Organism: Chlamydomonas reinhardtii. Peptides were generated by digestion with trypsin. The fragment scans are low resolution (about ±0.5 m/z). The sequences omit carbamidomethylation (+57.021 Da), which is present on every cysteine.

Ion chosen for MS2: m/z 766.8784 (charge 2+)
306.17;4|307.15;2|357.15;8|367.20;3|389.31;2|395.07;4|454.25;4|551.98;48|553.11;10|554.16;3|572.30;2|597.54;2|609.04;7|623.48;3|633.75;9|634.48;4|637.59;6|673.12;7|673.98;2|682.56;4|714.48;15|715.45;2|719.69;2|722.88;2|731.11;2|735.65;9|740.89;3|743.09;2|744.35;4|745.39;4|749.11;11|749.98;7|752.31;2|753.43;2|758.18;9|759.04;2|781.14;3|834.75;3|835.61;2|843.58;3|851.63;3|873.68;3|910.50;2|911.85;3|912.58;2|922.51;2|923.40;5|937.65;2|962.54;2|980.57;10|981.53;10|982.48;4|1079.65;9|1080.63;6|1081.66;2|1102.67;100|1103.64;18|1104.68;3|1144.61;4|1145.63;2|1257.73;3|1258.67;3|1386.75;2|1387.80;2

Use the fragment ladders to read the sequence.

The precursor appears at m/z 766.8784 with charge 2+; its neutral mass is 1531.742 Da.

y series | from C-terminus | start H2O + H+ (19.018):
y ion 389.31: +370.29 = a stretch of undetermined residues
y ion 623.48: +234.17 = a mass that would fit A + Y, or F + S, or H + P, or M(+15.99) + S
y ion 752.31: +128.83 = E
y ion 851.63: +99.32 = V
y ion 980.57: +128.94 = E
y ion 1079.65: +99.08 = V
How far from the last y ion to MH+? 453.10 = a stretch of undetermined residues

Take a proton (1.007) as the start and read the b series from the N-terminus:
b ion 454.25: +453.24 = a stretch of undetermined residues
b ion 910.50: +456.25 = a stretch of undetermined residues
b ion 981.53: +71.03 = A
b ion 1144.61: +163.08 = Y
b ion 1257.73: +113.12 = L/I
b ion 1386.75: +129.02 = E
What remains between the final b ion and the whole peptide (MH+, less water)? 127.99 = K/Q

These singly charged ions give only part of the sequence: <453.24>VEVEAYLE(K/Q). Any L could be I.

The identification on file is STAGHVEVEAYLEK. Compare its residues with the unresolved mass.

STAGH accounts for the 453.24 gap (calc. 453.197).
Its calculated mass is 1531.752 Da, and the precursor gives 1531.742.

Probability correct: 99%
What each peak is:
- y13-H2O 2+, 714.48
- b10, 981.53
- y8, 980.57
- parent-H2O 2+, 758.18
- y9, 1079.65
- y10 2+, 609.04
- y9 13C, 1080.63
- b5, 454.25
- b10 13C, 982.48
- b11, 1144.61
- y7, 851.63
- y5, 623.48
- b12, 1257.73
- y8-H2O, 962.54
- b13, 1386.75
- b13 13C, 1387.80
- b9, 910.50
- y6, 752.31
- y3, 389.31
- b11 13C, 1145.63